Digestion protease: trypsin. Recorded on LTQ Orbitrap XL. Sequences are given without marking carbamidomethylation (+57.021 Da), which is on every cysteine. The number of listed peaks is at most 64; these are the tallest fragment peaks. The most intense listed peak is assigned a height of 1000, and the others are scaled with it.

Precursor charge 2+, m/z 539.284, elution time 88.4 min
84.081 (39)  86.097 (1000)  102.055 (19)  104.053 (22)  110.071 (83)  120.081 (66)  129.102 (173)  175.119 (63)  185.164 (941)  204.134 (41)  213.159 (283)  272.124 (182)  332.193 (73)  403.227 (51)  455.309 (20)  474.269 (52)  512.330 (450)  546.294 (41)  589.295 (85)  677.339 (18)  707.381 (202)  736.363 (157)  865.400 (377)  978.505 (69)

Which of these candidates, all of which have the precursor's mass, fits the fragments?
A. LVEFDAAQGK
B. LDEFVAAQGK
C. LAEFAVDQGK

The answer is A. Match counts for b and y ions: 8 for A, 4 for B and 3 for C.

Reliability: very high
Matched peaks: imm(K-NH3) = 84.081; imm(L/I) = 86.097; imm(E) = 102.055; imm(F) = 120.081; y1-H2O = 129.102; a2 = 185.164; y2 = 204.134; b2 = 213.159; y3 = 332.193; y4 = 403.227; y5 = 474.269; y6 = 589.295; y7 = 736.363; y8 = 865.400